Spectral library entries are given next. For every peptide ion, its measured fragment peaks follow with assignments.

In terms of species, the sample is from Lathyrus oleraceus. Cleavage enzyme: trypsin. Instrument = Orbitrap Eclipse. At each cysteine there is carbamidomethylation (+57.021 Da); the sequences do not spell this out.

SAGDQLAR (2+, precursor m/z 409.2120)
MZ = 72.080 int = 7.7; MZ = 84.044 int = 9.8 ann = immonium Q-NH3; MZ = 84.076 int = 1.7
MZ = 84.080 int = 21.2; MZ = 86.060 int = 2.2; MZ = 86.096 int = 8.6 ann = immonium L/I
MZ = 87.055 int = 12.7; MZ = 88.039 int = 3.0 ann = immonium D; MZ = 101.071 int = 7.9 ann = immonium Q
MZ = 102.055 int = 2.9; MZ = 113.071 int = 1.6; MZ = 115.086 int = 2.7
MZ = 116.070 int = 2.7; MZ = 120.080 int = 3.7; MZ = 127.050 int = 4.1
MZ = 129.065 int = 3.5 ann = int AG; MZ = 129.102 int = 18.1; MZ = 130.086 int = 4.4
MZ = 131.081 int = 100.0 ann = a2; MZ = 136.075 int = 7.9; MZ = 147.113 int = 6.0
MZ = 157.133 int = 1.5; MZ = 158.092 int = 4.6 ann = y1-NH3; MZ = 159.076 int = 21.4 ann = b2
MZ = 171.076 int = 2.6; MZ = 173.056 int = 2.6 ann = int GD; MZ = 173.128 int = 3.0
MZ = 175.119 int = 22.8 ann = y1; MZ = 189.087 int = 4.0; MZ = 193.096 int = 3.4
MZ = 197.128 int = 2.4; MZ = 216.097 int = 4.8 ann = b3; MZ = 217.082 int = 3.0
MZ = 226.119 int = 1.8; MZ = 229.130 int = 3.1 ann = y2-NH3; MZ = 235.147 int = 2.6
MZ = 244.093 int = 4.8 ann = int DQ; MZ = 246.156 int = 13.6 ann = y2; MZ = 249.124 int = 1.6
MZ = 254.148 int = 1.9; MZ = 258.145 int = 1.4; MZ = 262.150 int = 4.4
MZ = 275.208 int = 1.7; MZ = 283.102 int = 1.6; MZ = 293.154 int = 1.5 ann = y5-NH3 2+
MZ = 301.115 int = 7.0 ann = int GDQ; MZ = 307.130 int = 2.2; MZ = 331.126 int = 1.4 ann = b4
MZ = 342.214 int = 2.7 ann = y3-NH3; MZ = 351.166 int = 1.7; MZ = 359.240 int = 14.2 ann = y3
MZ = 370.682 int = 1.7; MZ = 414.200 int = 2.8 ann = int GDQL; MZ = 469.289 int = 3.5 ann = y4-H2O
MZ = 470.272 int = 10.8 ann = y4-NH3; MZ = 485.237 int = 1.4; MZ = 487.299 int = 37.5 ann = y4
MZ = 585.302 int = 1.5 ann = y5-NH3; MZ = 602.326 int = 12.6 ann = y5; MZ = 617.319 int = 1.9
MZ = 641.334 int = 2.6 ann = y6-H2O; MZ = 642.325 int = 3.0 ann = y6-NH3; MZ = 659.348 int = 90.4 ann = y6
MZ = 730.385 int = 6.9 ann = y7
Conf.: 0.99

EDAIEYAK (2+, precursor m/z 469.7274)
MZ = 84.044 int = 38.1 ann = immonium E-H2O; MZ = 84.081 int = 24.4 ann = immonium K-NH3; MZ = 85.010 int = 7.2
MZ = 86.096 int = 82.9 ann = immonium L/I; MZ = 88.039 int = 11.7 ann = immonium D; MZ = 99.055 int = 7.2
MZ = 102.055 int = 23.4 ann = a1; MZ = 110.071 int = 11.8; MZ = 120.081 int = 57.5
MZ = 129.066 int = 7.4; MZ = 129.102 int = 36.2 ann = y1-H2O; MZ = 130.086 int = 21.1 ann = y1-NH3
MZ = 136.076 int = 10.4 ann = immonium Y; MZ = 141.066 int = 14.3; MZ = 147.113 int = 42.6 ann = y1
MZ = 155.081 int = 6.0; MZ = 157.133 int = 25.2; MZ = 159.076 int = 79.2
MZ = 171.076 int = 11.7; MZ = 173.092 int = 8.8; MZ = 181.061 int = 21.4
MZ = 187.072 int = 16.3; MZ = 189.087 int = 9.6; MZ = 195.088 int = 6.1
MZ = 199.071 int = 23.0; MZ = 200.139 int = 8.2 ann = y2-H2O; MZ = 217.082 int = 24.3 ann = a2
MZ = 218.150 int = 48.6 ann = y2; MZ = 227.066 int = 23.0 ann = b2-H2O; MZ = 234.145 int = 13.1
MZ = 235.108 int = 20.7 ann = int YA; MZ = 241.998 int = 8.6; MZ = 243.000 int = 9.7
MZ = 243.134 int = 10.9 ann = int IE; MZ = 245.077 int = 12.1 ann = b2; MZ = 250.135 int = 6.7
MZ = 252.099 int = 12.5; MZ = 265.118 int = 8.9 ann = int EY-CO; MZ = 270.109 int = 6.9
MZ = 293.113 int = 6.7 ann = int EY; MZ = 298.104 int = 7.3 ann = b3-H2O; MZ = 314.171 int = 7.8 ann = int AIE
MZ = 332.109 int = 20.7; MZ = 353.156 int = 6.3; MZ = 365.182 int = 22.1
MZ = 371.204 int = 9.5; MZ = 381.152 int = 6.5; MZ = 381.213 int = 52.4 ann = y3
MZ = 383.193 int = 19.2; MZ = 411.187 int = 8.9 ann = b4-H2O; MZ = 428.225 int = 17.6
MZ = 445.705 int = 6.7; MZ = 492.246 int = 42.2 ann = y4-H2O; MZ = 499.262 int = 26.4
MZ = 500.161 int = 6.1; MZ = 510.256 int = 100.0 ann = y4; MZ = 596.279 int = 7.8
MZ = 614.289 int = 34.4; MZ = 623.340 int = 39.3 ann = y5; MZ = 694.376 int = 30.9 ann = y6
MZ = 725.320 int = 13.1; MZ = 743.331 int = 25.2; MZ = 809.401 int = 9.6 ann = y7
MZ = 890.398 int = 7.5
Conf.: 0.99

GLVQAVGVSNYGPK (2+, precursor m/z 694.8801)
MZ = 120.081 int = 4.3; MZ = 129.102 int = 6.4 ann = y1-H2O; MZ = 136.076 int = 6.8 ann = immonium Y
MZ = 143.118 int = 15.3 ann = a2; MZ = 147.113 int = 3.9 ann = y1; MZ = 171.113 int = 7.6 ann = b2
MZ = 175.119 int = 10.0; MZ = 181.521 int = 4.0; MZ = 199.180 int = 35.5
MZ = 200.103 int = 3.8 ann = int QA; MZ = 215.139 int = 4.7; MZ = 225.160 int = 5.1
MZ = 227.175 int = 11.7; MZ = 228.134 int = 19.6 ann = int VQ; MZ = 244.166 int = 6.9 ann = y2
MZ = 270.181 int = 9.2 ann = b3; MZ = 299.172 int = 13.1 ann = int VQA; MZ = 301.187 int = 17.5 ann = y3
MZ = 325.187 int = 5.1; MZ = 339.166 int = 7.7; MZ = 341.219 int = 6.4 ann = int LVQ
MZ = 353.181 int = 4.1; MZ = 370.208 int = 5.0; MZ = 398.241 int = 4.7 ann = b4
MZ = 424.255 int = 7.5; MZ = 441.283 int = 5.6 ann = a5; MZ = 452.251 int = 6.0 ann = b5-NH3
MZ = 464.250 int = 10.3 ann = y4; MZ = 469.277 int = 12.4 ann = b5; MZ = 523.322 int = 3.7
MZ = 551.289 int = 17.5 ann = y11-H2O 2+; MZ = 574.295 int = 7.2; MZ = 578.292 int = 9.6 ann = y5
MZ = 594.203 int = 3.8; MZ = 646.367 int = 3.8; MZ = 665.325 int = 35.9 ann = y6
MZ = 721.365 int = 18.3; MZ = 764.392 int = 15.5 ann = y7; MZ = 773.419 int = 5.4
MZ = 774.423 int = 5.6; MZ = 781.893 int = 4.4; MZ = 782.392 int = 5.7
MZ = 820.431 int = 4.5; MZ = 821.415 int = 100.0 ann = y8; MZ = 831.422 int = 4.0
MZ = 831.932 int = 5.6; MZ = 863.926 int = 6.3; MZ = 887.440 int = 4.4
MZ = 896.450 int = 4.4; MZ = 902.467 int = 5.7 ann = y9-H2O; MZ = 903.468 int = 9.1
MZ = 907.461 int = 12.4; MZ = 919.440 int = 4.2; MZ = 920.482 int = 59.2 ann = y9
MZ = 928.452 int = 7.6; MZ = 991.519 int = 54.6 ann = y10; MZ = 1013.500 int = 3.6
MZ = 1014.504 int = 4.3; MZ = 1030.525 int = 10.3; MZ = 1031.526 int = 14.2
MZ = 1102.550 int = 11.7 ann = y11-NH3; MZ = 1119.575 int = 17.0 ann = y11; MZ = 1129.597 int = 3.7
MZ = 1130.595 int = 7.7
Conf.: 0.99

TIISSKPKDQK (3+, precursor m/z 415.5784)
MZ = 86.096 int = 9.5 ann = immonium L/I; MZ = 101.071 int = 3.1 ann = immonium Q; MZ = 110.096 int = 9.3
MZ = 127.123 int = 4.6; MZ = 129.102 int = 24.5 ann = y1-H2O; MZ = 130.086 int = 4.5 ann = y1-NH3
MZ = 142.123 int = 2.9; MZ = 143.118 int = 3.6; MZ = 147.113 int = 4.5 ann = y1
MZ = 155.118 int = 10.8; MZ = 158.092 int = 3.1; MZ = 173.129 int = 3.9 ann = int IS-CO
MZ = 175.119 int = 10.9; MZ = 187.144 int = 74.5 ann = a2; MZ = 197.129 int = 3.8 ann = b2-H2O
MZ = 198.124 int = 2.0 ann = int SK-H2O; MZ = 199.181 int = 2.4; MZ = 201.123 int = 2.7 ann = int IS
MZ = 215.139 int = 6.9 ann = b2; MZ = 216.135 int = 7.7 ann = int SK; MZ = 226.155 int = 4.6 ann = int KP
MZ = 239.151 int = 1.9; MZ = 240.135 int = 1.8; MZ = 257.161 int = 5.9 ann = y2-H2O
MZ = 258.145 int = 10.4 ann = y2-NH3; MZ = 275.172 int = 8.5 ann = y2; MZ = 288.202 int = 1.7
MZ = 341.183 int = 2.4 ann = int PKD; MZ = 372.226 int = 2.9 ann = y6 2+; MZ = 385.214 int = 2.9
MZ = 389.250 int = 2.0; MZ = 390.199 int = 3.8 ann = y3; MZ = 393.212 int = 2.4
MZ = 394.219 int = 4.7; MZ = 398.223 int = 4.0; MZ = 406.736 int = 5.1 ann = y7-H2O 2+
MZ = 407.227 int = 100.0 ann = y7-NH3 2+; MZ = 450.250 int = 2.0 ann = y8-H2O 2+; MZ = 459.257 int = 13.9 ann = y8 2+
MZ = 460.288 int = 10.0; MZ = 487.251 int = 2.5; MZ = 506.794 int = 3.4 ann = y9-H2O 2+
MZ = 507.286 int = 1.8 ann = y9-NH3 2+; MZ = 508.239 int = 2.2; MZ = 515.799 int = 16.8 ann = y9 2+
MZ = 526.251 int = 4.8; MZ = 585.298 int = 2.1; MZ = 589.331 int = 17.0
MZ = 597.336 int = 5.3 ann = y5-H2O; MZ = 598.321 int = 3.3 ann = y5-NH3; MZ = 615.346 int = 28.2 ann = y5
MZ = 618.320 int = 1.9; MZ = 625.329 int = 2.0; MZ = 643.340 int = 3.8
MZ = 656.360 int = 2.1; MZ = 658.351 int = 3.6; MZ = 676.362 int = 46.2
MZ = 686.345 int = 2.5; MZ = 702.379 int = 5.9; MZ = 738.418 int = 1.8
MZ = 743.440 int = 2.8 ann = y6; MZ = 756.424 int = 6.2; MZ = 830.470 int = 6.1 ann = y7
MZ = 917.502 int = 9.9 ann = y8
Conf.: 0.99